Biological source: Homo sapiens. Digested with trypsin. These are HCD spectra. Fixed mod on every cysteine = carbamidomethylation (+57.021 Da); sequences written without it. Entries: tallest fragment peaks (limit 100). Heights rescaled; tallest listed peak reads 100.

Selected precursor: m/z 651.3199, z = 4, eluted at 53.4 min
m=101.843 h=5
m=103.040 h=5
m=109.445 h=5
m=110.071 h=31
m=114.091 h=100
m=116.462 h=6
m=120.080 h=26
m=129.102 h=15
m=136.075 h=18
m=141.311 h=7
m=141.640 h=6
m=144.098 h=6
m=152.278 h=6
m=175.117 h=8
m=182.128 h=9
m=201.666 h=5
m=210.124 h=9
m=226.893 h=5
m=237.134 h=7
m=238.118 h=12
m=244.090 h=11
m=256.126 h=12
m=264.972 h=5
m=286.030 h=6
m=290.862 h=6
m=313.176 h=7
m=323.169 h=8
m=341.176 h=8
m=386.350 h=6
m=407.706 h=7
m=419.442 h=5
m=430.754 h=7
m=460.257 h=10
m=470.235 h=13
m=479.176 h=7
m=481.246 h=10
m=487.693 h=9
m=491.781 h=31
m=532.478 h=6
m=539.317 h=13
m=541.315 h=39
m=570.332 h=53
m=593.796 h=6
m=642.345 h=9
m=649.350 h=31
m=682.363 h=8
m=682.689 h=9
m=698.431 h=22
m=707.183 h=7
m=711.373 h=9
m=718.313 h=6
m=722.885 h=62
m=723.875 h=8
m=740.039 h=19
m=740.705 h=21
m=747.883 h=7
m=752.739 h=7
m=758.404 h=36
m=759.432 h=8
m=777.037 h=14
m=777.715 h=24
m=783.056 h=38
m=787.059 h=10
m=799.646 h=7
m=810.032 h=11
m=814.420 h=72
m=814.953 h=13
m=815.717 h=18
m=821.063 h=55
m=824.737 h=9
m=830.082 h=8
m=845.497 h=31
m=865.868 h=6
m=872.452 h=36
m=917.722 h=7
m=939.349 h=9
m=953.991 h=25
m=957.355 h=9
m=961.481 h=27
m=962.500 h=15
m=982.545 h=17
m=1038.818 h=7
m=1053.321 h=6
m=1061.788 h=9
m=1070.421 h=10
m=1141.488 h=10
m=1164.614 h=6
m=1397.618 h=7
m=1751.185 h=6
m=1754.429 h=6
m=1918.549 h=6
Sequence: [+42.0106]-VNESSHYDLAFTDVHFKPGQIR
Confidence in the match: 99%
Not ruled out: none close
Mods: acetylation on the N-terminus; Molecular formula: C117H172N32O36; Explained intensity: 56%; Bond coverage: 15 of 21; Protein match: Tripeptidyl-peptidase 2 (TPP2, P29144); Taxon: Homo sapiens; Residues whose order the peaks leave open: S4-H6, T12-D13, P18-I21
Labelled peaks:
- immonium H, 110.071
- a1, 114.091
- immonium F, 120.080
- immonium Y, 136.075
- y1, 175.117
- internal VH, 237.134
- b2-H2O, 238.118
- internal NE, 244.090
- b2, 256.126
- b8-NH3²⁺, 479.176
- b8²⁺, 487.693
- y8²⁺, 491.781
- y9²⁺, 541.315
- y5, 570.332
- y11²⁺, 649.350
- y6, 698.431
- y12²⁺, 722.885
- y19³⁺, 740.039
- y13²⁺, 758.404
- y20³⁺, 783.056
- y14²⁺, 814.953
- y21³⁺, 821.063
- y7, 845.497
- y15²⁺, 872.452
- y16²⁺, 953.991
- b8-NH3, 957.355
- y8, 982.545
- b10-NH3, 1141.488